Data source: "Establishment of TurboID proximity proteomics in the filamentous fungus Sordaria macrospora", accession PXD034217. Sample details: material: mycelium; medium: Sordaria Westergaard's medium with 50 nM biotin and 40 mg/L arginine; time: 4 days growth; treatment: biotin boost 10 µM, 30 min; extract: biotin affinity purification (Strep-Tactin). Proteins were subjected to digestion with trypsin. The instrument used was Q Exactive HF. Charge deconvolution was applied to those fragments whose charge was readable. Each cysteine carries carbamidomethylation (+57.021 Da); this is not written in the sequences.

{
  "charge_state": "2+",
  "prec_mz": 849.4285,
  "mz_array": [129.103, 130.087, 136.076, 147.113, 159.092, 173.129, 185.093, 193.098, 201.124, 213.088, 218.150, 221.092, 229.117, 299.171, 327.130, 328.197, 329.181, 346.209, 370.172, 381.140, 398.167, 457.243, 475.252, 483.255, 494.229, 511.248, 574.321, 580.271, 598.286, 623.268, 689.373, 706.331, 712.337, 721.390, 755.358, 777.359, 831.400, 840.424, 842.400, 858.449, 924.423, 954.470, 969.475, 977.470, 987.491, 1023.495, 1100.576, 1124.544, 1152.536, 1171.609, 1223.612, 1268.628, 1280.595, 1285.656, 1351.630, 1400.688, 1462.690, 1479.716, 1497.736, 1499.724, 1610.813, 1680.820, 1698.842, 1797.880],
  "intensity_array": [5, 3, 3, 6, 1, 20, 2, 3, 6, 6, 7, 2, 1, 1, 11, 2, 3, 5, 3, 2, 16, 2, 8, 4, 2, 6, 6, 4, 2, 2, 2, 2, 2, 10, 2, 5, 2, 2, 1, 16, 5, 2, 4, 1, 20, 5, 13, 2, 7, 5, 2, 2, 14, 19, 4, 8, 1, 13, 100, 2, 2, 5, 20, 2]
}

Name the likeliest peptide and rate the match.
SLPDNAIEHFVEQAK
Match probability: 99%

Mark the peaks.
147.113	y(1)
218.150	y(2)
346.209	y(3)
475.252	y(4)
574.321	y(5)
721.390	y(6)
858.449	y(7)
987.491	y(8)
1100.576	y(9)
1171.609	y(10)
1285.656	y(11)
1400.688	y(12)
1497.736	y(13)
1610.813	y(14)
201.124	b(2)
598.286	b(6)
977.470	b(9)
1124.544	b(10)
1223.612	b(11)
129.103	y(1)-H2O
130.087	y(1)-NH3
328.197	y(3)-H2O
329.181	y(3)-NH3
457.243	y(4)-H2O
969.475	y(8)-H2O
1268.628	y(11)-NH3
1479.716	y(13)-H2O
580.271	b(6)-H2O
1462.690	b(13)-H2O
173.129	a(2)
185.093	internal-PD-CO
213.088	internal-PD
229.117	internal-VE
299.171	internal-NAI
327.130	internal-PDN
398.167	internal-PDNA

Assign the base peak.
For m/z 1497.736, the assignment is y(13): the last 13 residues (PDNAIEHFVEQAK), charge 1+.

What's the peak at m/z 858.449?
m/z 858.449: y(7), the last 7 residues (HFVEQAK), charge 1+.